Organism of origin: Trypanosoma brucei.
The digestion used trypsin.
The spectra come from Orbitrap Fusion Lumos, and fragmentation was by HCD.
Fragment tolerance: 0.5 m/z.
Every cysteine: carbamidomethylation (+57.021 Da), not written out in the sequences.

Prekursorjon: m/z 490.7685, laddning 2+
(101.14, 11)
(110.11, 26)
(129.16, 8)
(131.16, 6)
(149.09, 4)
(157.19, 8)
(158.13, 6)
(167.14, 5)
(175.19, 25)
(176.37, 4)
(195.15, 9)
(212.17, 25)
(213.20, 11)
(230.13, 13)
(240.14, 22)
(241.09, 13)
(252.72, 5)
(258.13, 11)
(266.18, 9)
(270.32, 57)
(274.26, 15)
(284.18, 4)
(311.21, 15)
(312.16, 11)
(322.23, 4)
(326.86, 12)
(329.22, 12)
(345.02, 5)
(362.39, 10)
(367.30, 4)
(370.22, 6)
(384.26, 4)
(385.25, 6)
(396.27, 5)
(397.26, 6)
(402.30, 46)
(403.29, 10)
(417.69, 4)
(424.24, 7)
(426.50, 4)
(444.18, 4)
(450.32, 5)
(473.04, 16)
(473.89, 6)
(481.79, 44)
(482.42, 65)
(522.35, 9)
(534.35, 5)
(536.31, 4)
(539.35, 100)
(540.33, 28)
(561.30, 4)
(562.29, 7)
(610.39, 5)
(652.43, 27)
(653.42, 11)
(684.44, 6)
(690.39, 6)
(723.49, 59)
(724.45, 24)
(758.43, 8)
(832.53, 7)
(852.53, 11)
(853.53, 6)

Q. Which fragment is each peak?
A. 175.19 y1 +R, 274.26 y2 +V, 402.30 y3 +Q, 539.35 y4 +H, 270.32 y4++, 652.43 y5 +I, 326.86 y5++, 723.49 y6 +A, 362.39 y6++, 852.53 y7 +E, 258.13 b2 +QE, 329.22 b3 +A, 157.19 y1-H2O, 384.26 y3-H2O, 385.25 y3-NH3, 522.35 y4-NH3, 240.14 b2-H2O, 311.21 b3-H2O, 424.24 b4-H2O, 561.30 b5-H2O, 562.29 b5-NH3, 690.39 b6-NH3, 101.14 a1, 230.13 a2, 481.79 parent-H2O++, 110.11 Imm-H, 403.29 y3 isotope, 540.33 y4 isotope, 653.42 y5 isotope, 724.45 y6 isotope, 853.53 y7 isotope

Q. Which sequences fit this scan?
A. {"QEAIHQVR": "confident"}

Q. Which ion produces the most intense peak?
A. m/z 539.35: y4, the last 4 residues (HQVR), charge 1+.

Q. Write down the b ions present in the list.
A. b2 and b3.

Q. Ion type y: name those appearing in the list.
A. y1, y2, y3, y4, y5, y6 and y7.

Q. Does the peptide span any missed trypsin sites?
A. Missed sites: 0.